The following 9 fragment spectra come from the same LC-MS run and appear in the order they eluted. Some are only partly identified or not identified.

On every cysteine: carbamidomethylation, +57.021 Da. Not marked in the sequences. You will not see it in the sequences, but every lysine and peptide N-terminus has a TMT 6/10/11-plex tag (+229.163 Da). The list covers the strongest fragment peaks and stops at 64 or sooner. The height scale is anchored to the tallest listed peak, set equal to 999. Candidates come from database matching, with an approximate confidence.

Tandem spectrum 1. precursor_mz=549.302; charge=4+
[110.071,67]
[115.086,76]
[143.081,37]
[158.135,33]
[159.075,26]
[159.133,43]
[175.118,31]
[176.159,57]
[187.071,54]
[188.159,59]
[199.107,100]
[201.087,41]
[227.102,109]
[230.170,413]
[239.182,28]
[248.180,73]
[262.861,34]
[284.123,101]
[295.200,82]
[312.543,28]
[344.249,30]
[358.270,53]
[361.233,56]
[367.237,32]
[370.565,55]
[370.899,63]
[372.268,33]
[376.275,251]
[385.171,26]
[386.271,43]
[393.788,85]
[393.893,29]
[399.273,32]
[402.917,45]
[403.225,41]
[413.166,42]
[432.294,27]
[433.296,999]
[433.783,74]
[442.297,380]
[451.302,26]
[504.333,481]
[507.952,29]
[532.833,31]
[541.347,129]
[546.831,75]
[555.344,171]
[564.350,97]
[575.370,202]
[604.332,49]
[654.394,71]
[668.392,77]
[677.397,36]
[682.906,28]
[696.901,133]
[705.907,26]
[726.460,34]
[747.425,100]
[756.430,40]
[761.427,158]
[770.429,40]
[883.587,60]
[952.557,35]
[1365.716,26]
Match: RKAS(ph)PEPEGEAAGK
P(correct): 99%
Next best: nothing close
Fragment annotation:
[110.071,67] ?
[115.086,76] internal-AA-CO
[143.081,37] internal-AA
[158.135,33] ?
[159.075,26] internal-EG-CO
[159.133,43] ?
[175.118,31] ?
[176.159,57] ?
[187.071,54] internal-EG
[188.159,59] ?
[199.107,100] internal-PE-CO
[201.087,41] internal-EA
[227.102,109] internal-PE
[230.170,413] intact tag
[239.182,28] ?
[248.180,73] ?
[262.861,34] ?
[284.123,101] internal-PEG
[295.200,82] ?
[312.543,28] ?
[344.249,30] ?
[358.270,53] ?
[361.233,56] ?
[367.237,32] ?
[370.565,55] ?
[370.899,63] ?
[372.268,33] b2++
[376.275,251] y1+
[385.171,26] ?
[386.271,43] b1+
[393.788,85] ?
[393.893,29] ?
[399.273,32] b3-NH3++
[402.917,45] ?
[403.225,41] b6+++
[413.166,42] internal-EPEG
[432.294,27] ?
[433.296,999] y2+
[433.783,74] ?
[442.297,380] b4-H3PO4++
[451.302,26] ?
[504.333,481] y3+
[507.952,29] ?
[532.833,31] ?
[541.347,129] ?
[546.831,75] ?
[555.344,171] b6-H3PO4++
[564.350,97] ?
[575.370,202] y4+
[604.332,49] b6++
[654.394,71] ?
[668.392,77] b8-H3PO4++
[677.397,36] ?
[682.906,28] ?
[696.901,133] b9-H3PO4++
[705.907,26] ?
[726.460,34] ?
[747.425,100] ?
[756.430,40] ?
[761.427,158] y6+
[770.429,40] ?
[883.587,60] b4-H3PO4+
[952.557,35] ?
[1365.716,26] ?

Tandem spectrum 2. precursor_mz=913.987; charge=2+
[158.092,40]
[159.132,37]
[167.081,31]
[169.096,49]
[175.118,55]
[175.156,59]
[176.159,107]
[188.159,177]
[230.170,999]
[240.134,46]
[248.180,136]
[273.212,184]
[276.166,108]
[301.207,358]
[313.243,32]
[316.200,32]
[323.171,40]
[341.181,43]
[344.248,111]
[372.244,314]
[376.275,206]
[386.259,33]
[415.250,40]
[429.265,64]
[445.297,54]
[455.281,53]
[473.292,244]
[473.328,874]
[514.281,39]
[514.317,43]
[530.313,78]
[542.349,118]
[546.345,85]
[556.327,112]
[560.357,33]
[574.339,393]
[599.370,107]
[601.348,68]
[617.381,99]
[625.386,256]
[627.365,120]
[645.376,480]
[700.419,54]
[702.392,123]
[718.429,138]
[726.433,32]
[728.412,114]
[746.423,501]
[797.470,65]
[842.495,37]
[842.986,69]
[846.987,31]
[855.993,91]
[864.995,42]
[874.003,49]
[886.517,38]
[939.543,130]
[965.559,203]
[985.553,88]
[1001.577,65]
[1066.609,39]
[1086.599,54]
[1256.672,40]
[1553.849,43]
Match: AATTATPAATTS(ph)PK
P(correct): 55%
Next best: AATTATPAATT(ph)SPK 35%
Fragment annotation under the best match:
[158.092,40] ?
[159.132,37] ?
[167.081,31] ?
[169.096,49] internal-PA
[175.118,55] ?
[175.156,59] ?
[176.159,107] ?
[188.159,177] ?
[230.170,999] intact tag
[240.134,46] internal-PAA
[248.180,136] ?
[273.212,184] a1+
[276.166,108] ?
[301.207,358] b1+
[313.243,32] ?
[316.200,32] ?
[323.171,40] ?
[341.181,43] internal-ATPA
[344.248,111] a2+
[372.244,314] b2+
[376.275,206] y1+
[386.259,33] ?
[415.250,40] ?
[429.265,64] ?
[445.297,54] a3+
[455.281,53] b3-H2O+
[473.292,244] b3+
[473.328,874] y2+
[514.281,39] ?
[514.317,43] ?
[530.313,78] ?
[542.349,118] y3-H3PO4+
[546.345,85] a4+
[556.327,112] b4-H2O+
[560.357,33] ?
[574.339,393] b4+
[599.370,107] ?
[601.348,68] ?
[617.381,99] a5+
[625.386,256] ?
[627.365,120] b5-H2O+
[645.376,480] b5+
[700.419,54] ?
[702.392,123] ?
[718.429,138] a6+
[726.433,32] ?
[728.412,114] b6-H2O+
[746.423,501] b6+
[797.470,65] ?
[842.495,37] ?
[842.986,69] ?
[846.987,31] ?
[855.993,91] ?
[864.995,42] prec-H3PO4++
[874.003,49] ?
[886.517,38] y7-H3PO4+
[939.543,130] ?
[965.559,203] ?
[985.553,88] b9+
[1001.577,65] ?
[1066.609,39] ?
[1086.599,54] b10+
[1256.672,40] b12-H3PO4+
[1553.849,43] ?

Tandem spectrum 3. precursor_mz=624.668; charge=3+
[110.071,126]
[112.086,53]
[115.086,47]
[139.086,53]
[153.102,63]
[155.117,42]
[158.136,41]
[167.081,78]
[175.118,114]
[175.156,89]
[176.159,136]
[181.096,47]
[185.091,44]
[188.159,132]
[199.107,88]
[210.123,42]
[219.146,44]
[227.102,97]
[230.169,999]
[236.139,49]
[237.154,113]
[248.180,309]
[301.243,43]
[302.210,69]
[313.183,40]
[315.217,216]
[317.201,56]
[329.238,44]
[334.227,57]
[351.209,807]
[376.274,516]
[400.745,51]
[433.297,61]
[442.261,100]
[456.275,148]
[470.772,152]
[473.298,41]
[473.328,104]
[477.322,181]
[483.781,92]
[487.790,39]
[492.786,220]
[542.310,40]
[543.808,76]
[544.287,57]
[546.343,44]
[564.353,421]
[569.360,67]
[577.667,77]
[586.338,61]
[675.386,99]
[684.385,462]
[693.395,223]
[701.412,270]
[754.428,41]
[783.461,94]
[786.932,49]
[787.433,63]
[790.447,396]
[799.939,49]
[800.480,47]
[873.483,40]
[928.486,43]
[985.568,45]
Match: SRLDVT(ph)TPESTK
P(correct): 50%
Next best: SRLDVTT(ph)PESTK 45%
Fragment annotation under the best match:
[110.071,126] ?
[112.086,53] immonium R-NH3
[115.086,47] ?
[139.086,53] ?
[153.102,63] ?
[155.117,42] ?
[158.136,41] ?
[167.081,78] ?
[175.118,114] ?
[175.156,89] ?
[176.159,136] ?
[181.096,47] internal-TP-H2O
[185.091,44] ?
[188.159,132] ?
[199.107,88] internal-TP
[210.123,42] ?
[219.146,44] ?
[227.102,97] internal-PE
[230.169,999] intact tag
[236.139,49] ?
[237.154,113] b2++
[248.180,309] ?
[301.243,43] ?
[302.210,69] ?
[313.183,40] ?
[315.217,216] ?
[317.201,56] b1+
[329.238,44] ?
[334.227,57] ?
[351.209,807] b4++
[376.274,516] y1+
[400.745,51] b5++
[433.297,61] ?
[442.261,100] b6-H3PO4++
[456.275,148] b2-NH3+
[470.772,152] ?
[473.298,41] b2+
[473.328,104] ?
[477.322,181] y2+
[483.781,92] ?
[487.790,39] ?
[492.786,220] b7-H3PO4++
[542.310,40] ?
[543.808,76] ?
[544.287,57] ?
[546.343,44] y3-H2O+
[564.353,421] y3+
[569.360,67] b3-NH3+
[577.667,77] ?
[586.338,61] ?
[675.386,99] y4-H2O+
[684.385,462] b4-NH3+
[693.395,223] y4+
[701.412,270] b4+
[754.428,41] ?
[783.461,94] b5-NH3+
[786.932,49] ?
[787.433,63] ?
[790.447,396] y5+
[799.939,49] ?
[800.480,47] b5+
[873.483,40] y6-H2O+
[928.486,43] ?
[985.568,45] ?

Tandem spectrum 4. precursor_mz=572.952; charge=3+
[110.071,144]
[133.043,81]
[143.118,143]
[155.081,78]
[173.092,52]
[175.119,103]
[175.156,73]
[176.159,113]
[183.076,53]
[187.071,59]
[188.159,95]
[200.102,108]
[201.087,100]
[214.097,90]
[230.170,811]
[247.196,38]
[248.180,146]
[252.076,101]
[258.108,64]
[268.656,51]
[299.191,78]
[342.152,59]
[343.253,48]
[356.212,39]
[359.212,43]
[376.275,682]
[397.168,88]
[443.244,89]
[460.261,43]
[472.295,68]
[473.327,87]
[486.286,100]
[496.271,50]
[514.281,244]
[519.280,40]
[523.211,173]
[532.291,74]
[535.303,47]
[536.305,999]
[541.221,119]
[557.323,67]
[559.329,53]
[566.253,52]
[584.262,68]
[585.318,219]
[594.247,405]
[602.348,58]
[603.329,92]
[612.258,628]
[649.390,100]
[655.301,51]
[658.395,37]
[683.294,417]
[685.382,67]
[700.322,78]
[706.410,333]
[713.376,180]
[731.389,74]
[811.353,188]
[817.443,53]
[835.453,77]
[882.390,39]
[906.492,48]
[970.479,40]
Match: S(ph)GSAAQAEGLCK
P(correct): 99%
Next best: nothing close
Fragment annotation:
[110.071,144] ?
[133.043,81] immonium C(cam)
[143.118,143] ?
[155.081,78] ?
[173.092,52] internal-AE-CO
[175.119,103] ?
[175.156,73] ?
[176.159,113] ?
[183.076,53] internal-AE-H2O
[187.071,59] internal-EG
[188.159,95] ?
[200.102,108] internal-AQ
[201.087,100] internal-AE
[214.097,90] ?
[230.170,811] intact tag
[247.196,38] ?
[248.180,146] ?
[252.076,101] ?
[258.108,64] internal-AEG
[268.656,51] y2++
[299.191,78] ?
[342.152,59] ?
[343.253,48] ?
[356.212,39] b2-H3PO4+
[359.212,43] ?
[376.275,682] y1+
[397.168,88] b1+
[443.244,89] b3-H3PO4+
[460.261,43] ?
[472.295,68] ?
[473.327,87] ?
[486.286,100] ?
[496.271,50] ?
[514.281,244] b4-H3PO4+
[519.280,40] y2-NH3+
[523.211,173] b3-H2O+
[532.291,74] ?
[535.303,47] ?
[536.305,999] y2+
[541.221,119] b3+
[557.323,67] ?
[559.329,53] ?
[566.253,52] ?
[584.262,68] a4+
[585.318,219] b5-H3PO4+
[594.247,405] b4-H2O+
[602.348,58] ?
[603.329,92] ?
[612.258,628] b4+
[649.390,100] y3+
[655.301,51] a5+
[658.395,37] ?
[683.294,417] b5+
[685.382,67] ?
[700.322,78] ?
[706.410,333] y4+
[713.376,180] b6-H3PO4+
[731.389,74] ?
[811.353,188] b6+
[817.443,53] y5-H2O+
[835.453,77] y5+
[882.390,39] b7+
[906.492,48] y6+
[970.479,40] b9-H3PO4+

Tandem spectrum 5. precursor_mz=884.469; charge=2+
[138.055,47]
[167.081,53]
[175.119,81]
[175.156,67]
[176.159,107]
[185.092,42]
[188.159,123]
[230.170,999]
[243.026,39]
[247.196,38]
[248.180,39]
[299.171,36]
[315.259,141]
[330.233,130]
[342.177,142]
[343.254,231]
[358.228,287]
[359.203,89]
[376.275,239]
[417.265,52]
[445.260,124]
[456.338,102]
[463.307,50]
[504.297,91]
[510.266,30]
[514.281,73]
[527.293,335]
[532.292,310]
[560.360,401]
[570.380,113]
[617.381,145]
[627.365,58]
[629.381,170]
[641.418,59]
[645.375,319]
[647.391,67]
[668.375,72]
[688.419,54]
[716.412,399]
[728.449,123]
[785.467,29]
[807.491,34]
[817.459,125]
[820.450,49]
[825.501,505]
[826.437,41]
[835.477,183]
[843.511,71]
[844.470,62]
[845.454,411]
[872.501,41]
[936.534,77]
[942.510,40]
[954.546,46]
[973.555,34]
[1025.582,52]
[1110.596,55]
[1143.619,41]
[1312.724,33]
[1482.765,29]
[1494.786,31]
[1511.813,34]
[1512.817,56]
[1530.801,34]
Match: QSSLAEPVS(ph)PSK
P(correct): 99%
Next best: nothing close
Fragment annotation:
[138.055,47] ?
[167.081,53] internal-PS-H2O
[175.119,81] ?
[175.156,67] ?
[176.159,107] ?
[185.092,42] internal-PS
[188.159,123] ?
[230.170,999] intact tag
[243.026,39] ?
[247.196,38] ?
[248.180,39] ?
[299.171,36] ?
[315.259,141] ?
[330.233,130] a1+
[342.177,142] ?
[343.254,231] ?
[358.228,287] b1+
[359.203,89] ?
[376.275,239] y1+
[417.265,52] a2+
[445.260,124] b2+
[456.338,102] ?
[463.307,50] y2+
[504.297,91] a3+
[510.266,30] ?
[514.281,73] b3-H2O+
[527.293,335] ?
[532.292,310] b3+
[560.360,401] y3+
[570.380,113] ?
[617.381,145] a4+
[627.365,58] b4-H2O+
[629.381,170] y4-H3PO4+
[641.418,59] ?
[645.375,319] b4+
[647.391,67] ?
[668.375,72] ?
[688.419,54] a5+
[716.412,399] b5+
[728.449,123] y5-H3PO4+
[785.467,29] ?
[807.491,34] ?
[817.459,125] a6+
[820.450,49] ?
[825.501,505] y6-H3PO4+
[826.437,41] ?
[835.477,183] prec-H3PO4++
[843.511,71] ?
[844.470,62] ?
[845.454,411] b6+
[872.501,41] ?
[936.534,77] ?
[942.510,40] b7+
[954.546,46] y7-H3PO4+
[973.555,34] ?
[1025.582,52] y8-H3PO4+
[1110.596,55] b9-H3PO4+
[1143.619,41] ?
[1312.724,33] y11-H3PO4+
[1482.765,29] ?
[1494.786,31] ?
[1511.813,34] ?
[1512.817,56] ?
[1530.801,34] ?

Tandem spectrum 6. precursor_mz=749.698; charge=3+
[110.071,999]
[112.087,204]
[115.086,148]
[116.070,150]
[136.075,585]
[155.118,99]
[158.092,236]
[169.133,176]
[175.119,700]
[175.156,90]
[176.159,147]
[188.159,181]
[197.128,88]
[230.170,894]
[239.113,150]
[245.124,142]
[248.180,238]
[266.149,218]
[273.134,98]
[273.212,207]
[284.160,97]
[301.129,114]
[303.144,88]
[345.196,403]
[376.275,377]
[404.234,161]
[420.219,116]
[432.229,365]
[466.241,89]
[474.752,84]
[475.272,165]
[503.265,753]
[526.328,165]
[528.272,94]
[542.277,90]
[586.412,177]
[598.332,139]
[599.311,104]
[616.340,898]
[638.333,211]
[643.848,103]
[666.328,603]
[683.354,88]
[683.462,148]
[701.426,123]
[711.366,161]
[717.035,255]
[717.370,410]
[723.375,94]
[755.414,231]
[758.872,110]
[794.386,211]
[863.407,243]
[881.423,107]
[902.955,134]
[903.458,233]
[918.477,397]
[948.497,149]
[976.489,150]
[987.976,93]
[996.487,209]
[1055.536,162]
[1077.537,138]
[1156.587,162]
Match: DSAYQS(ph)ITHYRPVSASR
P(correct): 90%
Next best: DSAYQSIT(ph)HYRPVSASR 10%
Fragment annotation under the best match:
[110.071,999] immonium H
[112.087,204] immonium R-NH3
[115.086,148] ?
[116.070,150] ?
[136.075,585] immonium Y
[155.118,99] ?
[158.092,236] y1-NH3+
[169.133,176] internal-PV-CO
[175.119,700] y1+
[175.156,90] ?
[176.159,147] ?
[188.159,181] ?
[197.128,88] internal-PV
[230.170,894] intact tag
[239.113,150] internal-TH
[245.124,142] y2-NH3+
[248.180,238] ?
[266.149,218] internal-PVS-H2O
[273.134,98] internal-HY-CO
[273.212,207] ?
[284.160,97] internal-PVS
[301.129,114] internal-HY
[303.144,88] ?
[345.196,403] b1+
[376.275,377] ?
[404.234,161] a2+
[420.219,116] y4+
[432.229,365] b2+
[466.241,89] ?
[474.752,84] ?
[475.272,165] a3+
[503.265,753] b3+
[526.328,165] ?
[528.272,94] y9-NH3++
[542.277,90] ?
[586.412,177] ?
[598.332,139] y6-H2O+
[599.311,104] y6-NH3+
[616.340,898] y6+
[638.333,211] a4+
[643.848,103] y11++
[666.328,603] b4+
[683.354,88] ?
[683.462,148] ?
[701.426,123] ?
[711.366,161] ?
[717.035,255] prec-H3PO4+++
[717.370,410] prec-H3PO4+++ M+1
[723.375,94] ?
[755.414,231] y7-NH3+
[758.872,110] ?
[794.386,211] b5+
[863.407,243] b6-H3PO4+
[881.423,107] ?
[902.955,134] y16-H3PO4++
[903.458,233] y16-H3PO4++ M+1
[918.477,397] y8-NH3+
[948.497,149] ?
[976.489,150] b7-H3PO4+
[987.976,93] ?
[996.487,209] ?
[1055.536,162] y9-NH3+
[1077.537,138] b8-H3PO4+
[1156.587,162] y10-NH3+

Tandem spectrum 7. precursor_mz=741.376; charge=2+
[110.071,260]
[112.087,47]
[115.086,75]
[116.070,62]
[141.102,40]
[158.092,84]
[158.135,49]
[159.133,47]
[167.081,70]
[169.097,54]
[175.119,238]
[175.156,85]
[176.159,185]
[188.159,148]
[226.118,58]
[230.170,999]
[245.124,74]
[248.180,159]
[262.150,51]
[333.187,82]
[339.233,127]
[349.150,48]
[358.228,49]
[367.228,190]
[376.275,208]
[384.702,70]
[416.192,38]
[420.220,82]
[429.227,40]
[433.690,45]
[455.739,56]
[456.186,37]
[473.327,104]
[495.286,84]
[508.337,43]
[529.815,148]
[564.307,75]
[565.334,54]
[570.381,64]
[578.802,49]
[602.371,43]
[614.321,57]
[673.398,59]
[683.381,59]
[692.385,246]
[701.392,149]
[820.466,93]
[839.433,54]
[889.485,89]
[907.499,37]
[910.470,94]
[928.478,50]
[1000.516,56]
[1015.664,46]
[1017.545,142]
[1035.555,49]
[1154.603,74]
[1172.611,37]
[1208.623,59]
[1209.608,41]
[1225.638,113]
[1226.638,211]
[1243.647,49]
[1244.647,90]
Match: HQS(ph)FGAAVLSR
P(correct): 99%
Next best: nothing close
Fragment annotation:
[110.071,260] immonium H
[112.087,47] immonium R-NH3
[115.086,75] ?
[116.070,62] ?
[141.102,40] ?
[158.092,84] y1-NH3+
[158.135,49] ?
[159.133,47] ?
[167.081,70] ?
[169.097,54] ?
[175.119,238] y1+
[175.156,85] ?
[176.159,185] ?
[188.159,148] ?
[226.118,58] ?
[230.170,999] intact tag
[245.124,74] y2-NH3+
[248.180,159] ?
[262.150,51] y2+
[333.187,82] ?
[339.233,127] a1+
[349.150,48] ?
[358.228,49] ?
[367.228,190] b1+
[376.275,208] ?
[384.702,70] b5-H3PO4++
[416.192,38] ?
[420.220,82] b6-H3PO4++
[429.227,40] ?
[433.690,45] b5++
[455.739,56] b7-H3PO4++
[456.186,37] ?
[473.327,104] ?
[495.286,84] b2+
[508.337,43] ?
[529.815,148] ?
[564.307,75] b3-H3PO4+
[565.334,54] ?
[570.381,64] ?
[578.802,49] ?
[602.371,43] ?
[614.321,57] ?
[673.398,59] y7+
[683.381,59] ?
[692.385,246] prec-H3PO4++
[701.392,149] ?
[820.466,93] y8+
[839.433,54] b6-H3PO4+
[889.485,89] y9-H3PO4+
[907.499,37] ?
[910.470,94] b7-H3PO4+
[928.478,50] ?
[1000.516,56] ?
[1015.664,46] ?
[1017.545,142] y10-H3PO4+
[1035.555,49] ?
[1154.603,74] ?
[1172.611,37] ?
[1208.623,59] ?
[1209.608,41] ?
[1225.638,113] ?
[1226.638,211] ?
[1243.647,49] ?
[1244.647,90] ?

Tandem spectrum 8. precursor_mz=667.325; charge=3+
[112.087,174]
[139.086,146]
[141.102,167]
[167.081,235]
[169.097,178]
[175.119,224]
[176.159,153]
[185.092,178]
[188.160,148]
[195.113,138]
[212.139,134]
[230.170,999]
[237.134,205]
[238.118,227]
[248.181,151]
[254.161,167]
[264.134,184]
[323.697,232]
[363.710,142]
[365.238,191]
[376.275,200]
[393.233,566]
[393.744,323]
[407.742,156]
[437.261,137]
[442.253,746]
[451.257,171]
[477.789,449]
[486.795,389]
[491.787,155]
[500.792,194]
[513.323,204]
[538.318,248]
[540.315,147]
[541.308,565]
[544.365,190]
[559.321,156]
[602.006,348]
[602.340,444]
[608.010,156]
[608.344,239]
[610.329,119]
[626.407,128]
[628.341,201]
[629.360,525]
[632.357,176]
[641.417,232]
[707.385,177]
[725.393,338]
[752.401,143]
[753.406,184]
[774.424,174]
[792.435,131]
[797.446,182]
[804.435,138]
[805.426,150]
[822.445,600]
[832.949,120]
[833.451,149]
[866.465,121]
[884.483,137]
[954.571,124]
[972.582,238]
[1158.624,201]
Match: YPRPAS(ph)VPPSPSLS(ph)R
P(correct): 40%
Next best: YPRPAS(ph)VPPSPS(ph)LSR 30%; YPRPAS(ph)VPPS(ph)PSLSR 25%
Fragment annotation under the best match:
[112.087,174] immonium R-NH3
[139.086,146] ?
[141.102,167] ?
[167.081,235] ?
[169.097,178] ?
[175.119,224] y1+
[176.159,153] ?
[185.092,178] ?
[188.160,148] ?
[195.113,138] ?
[212.139,134] ?
[230.170,999] intact tag
[237.134,205] ?
[238.118,227] ?
[248.181,151] ?
[254.161,167] ?
[264.134,184] ?
[323.697,232] b3++
[363.710,142] b4-NH3++
[365.238,191] a1+
[376.275,200] ?
[393.233,566] b1+
[393.744,323] ?
[407.742,156] b5++
[437.261,137] ?
[442.253,746] b6-H3PO4++
[451.257,171] ?
[477.789,449] ?
[486.795,389] ?
[491.787,155] b7-H3PO4++
[500.792,194] ?
[513.323,204] ?
[538.318,248] ?
[540.315,147] b8-H3PO4++
[541.308,565] y5-H3PO4+
[544.365,190] ?
[559.321,156] ?
[602.006,348] ?
[602.340,444] ?
[608.010,156] ?
[608.344,239] ?
[610.329,119] ?
[626.407,128] ?
[628.341,201] y6-H3PO4+
[629.360,525] b3-NH3+
[632.357,176] b10-H3PO4++
[641.417,232] ?
[707.385,177] ?
[725.393,338] y7-H3PO4+
[752.401,143] ?
[753.406,184] ?
[774.424,174] ?
[792.435,131] ?
[797.446,182] b5-NH3+
[804.435,138] ?
[805.426,150] ?
[822.445,600] y8-H3PO4+
[832.949,120] ?
[833.451,149] ?
[866.465,121] ?
[884.483,137] ?
[954.571,124] ?
[972.582,238] ?
[1158.624,201] ?

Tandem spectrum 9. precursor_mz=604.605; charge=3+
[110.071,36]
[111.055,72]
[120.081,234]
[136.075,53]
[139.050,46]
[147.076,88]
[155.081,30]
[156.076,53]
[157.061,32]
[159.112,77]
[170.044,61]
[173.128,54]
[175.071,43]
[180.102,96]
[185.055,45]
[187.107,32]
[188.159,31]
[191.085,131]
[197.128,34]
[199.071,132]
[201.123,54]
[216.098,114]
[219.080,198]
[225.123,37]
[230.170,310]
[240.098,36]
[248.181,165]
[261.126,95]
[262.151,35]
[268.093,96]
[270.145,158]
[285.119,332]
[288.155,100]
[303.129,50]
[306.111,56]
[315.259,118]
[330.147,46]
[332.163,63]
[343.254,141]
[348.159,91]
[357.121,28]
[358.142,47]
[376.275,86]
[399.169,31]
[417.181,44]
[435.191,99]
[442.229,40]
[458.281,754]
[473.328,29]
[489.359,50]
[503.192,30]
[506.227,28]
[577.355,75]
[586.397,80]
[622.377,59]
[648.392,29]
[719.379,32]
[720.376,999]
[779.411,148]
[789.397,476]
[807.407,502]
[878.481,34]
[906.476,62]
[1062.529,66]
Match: IDFDSVSSIM(ox)ASS(ph)Q
P(correct): 45%
Next best: IDFDSVS(ph)SIM(ox)ASSQ 20%; IDFDSVSSIM(ox)AS(ph)SQ 20%; IDFDSVSS(ph)IM(ox)ASSQ 10%
Fragment annotation under the best match:
[110.071,36] ?
[111.055,72] ?
[120.081,234] immonium F
[136.075,53] ?
[139.050,46] ?
[147.076,88] y1+
[155.081,30] ?
[156.076,53] ?
[157.061,32] internal-SS-H2O
[159.112,77] internal-SV-CO
[170.044,61] ?
[173.128,54] internal-SI-CO
[175.071,43] internal-SS
[180.102,96] ?
[185.055,45] ?
[187.107,32] internal-SV
[188.159,31] ?
[191.085,131] internal-M(ox)A-CO
[197.128,34] ?
[199.071,132] ?
[201.123,54] internal-SI
[216.098,114] y2-H3PO4+
[219.080,198] internal-M(ox)A
[225.123,37] ?
[230.170,310] intact tag
[240.098,36] ?
[248.181,165] ?
[261.126,95] internal-IM(ox)
[262.151,35] ?
[268.093,96] ?
[270.145,158] internal-SSI-H2O
[285.119,332] ?
[288.155,100] internal-SSI
[303.129,50] y3-H3PO4+
[306.111,56] internal-M(ox)AS
[315.259,118] a1+
[330.147,46] internal-SIM(ox)-H2O
[332.163,63] internal-IM(ox)A
[343.254,141] b1+
[348.159,91] internal-SIM(ox)
[357.121,28] ?
[358.142,47] ?
[376.275,86] ?
[399.169,31] ?
[417.181,44] ?
[435.191,99] internal-SSIM(ox)
[442.229,40] ?
[458.281,754] b2+
[473.328,29] ?
[489.359,50] ?
[503.192,30] ?
[506.227,28] ?
[577.355,75] a3+
[586.397,80] ?
[622.377,59] ?
[648.392,29] ?
[719.379,32] ?
[720.376,999] b4+
[779.411,148] a5+
[789.397,476] b5-H2O+
[807.407,502] b5+
[878.481,34] a6+
[906.476,62] b6+
[1062.529,66] b8-H2O+

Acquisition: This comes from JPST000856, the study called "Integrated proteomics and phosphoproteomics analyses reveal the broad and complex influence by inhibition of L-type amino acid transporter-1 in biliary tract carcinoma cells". Sample: Homo sapiens. The protease used was trypsin. MS/MS acquired on Q Exactive.